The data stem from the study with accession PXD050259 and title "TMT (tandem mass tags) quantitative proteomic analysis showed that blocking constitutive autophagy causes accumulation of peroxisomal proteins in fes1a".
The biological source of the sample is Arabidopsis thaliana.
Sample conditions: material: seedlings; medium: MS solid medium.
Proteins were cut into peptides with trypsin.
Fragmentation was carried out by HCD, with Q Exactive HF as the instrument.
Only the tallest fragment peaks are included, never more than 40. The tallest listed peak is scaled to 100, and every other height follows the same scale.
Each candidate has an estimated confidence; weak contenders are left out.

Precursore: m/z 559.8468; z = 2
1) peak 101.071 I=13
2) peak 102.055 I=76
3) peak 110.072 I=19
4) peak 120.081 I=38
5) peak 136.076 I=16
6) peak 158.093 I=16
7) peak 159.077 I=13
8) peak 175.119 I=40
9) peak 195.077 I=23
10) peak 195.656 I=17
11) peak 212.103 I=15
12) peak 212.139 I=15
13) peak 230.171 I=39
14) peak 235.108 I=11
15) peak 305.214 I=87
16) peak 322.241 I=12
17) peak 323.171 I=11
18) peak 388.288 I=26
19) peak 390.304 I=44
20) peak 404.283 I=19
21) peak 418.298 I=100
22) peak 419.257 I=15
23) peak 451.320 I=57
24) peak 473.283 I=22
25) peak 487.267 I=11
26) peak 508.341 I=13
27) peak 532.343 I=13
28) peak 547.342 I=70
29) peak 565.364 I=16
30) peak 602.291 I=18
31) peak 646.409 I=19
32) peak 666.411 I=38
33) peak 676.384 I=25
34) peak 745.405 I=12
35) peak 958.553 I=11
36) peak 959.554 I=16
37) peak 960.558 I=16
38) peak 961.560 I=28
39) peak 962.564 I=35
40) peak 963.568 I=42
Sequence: (tmtpro)-VIEAGAVR
Certainty: 30%
Competing matches: (tmtpro)-VIEINAR [25%]
Measured neutral mass: 1117.679 Da
Interpreted peaks under the best match: 102.055 = immonium E; 158.093 = y1-NH3; 175.119 = y1; 305.214 = intact tag; 404.283 = b1; 473.283 = y5; 646.409 = b3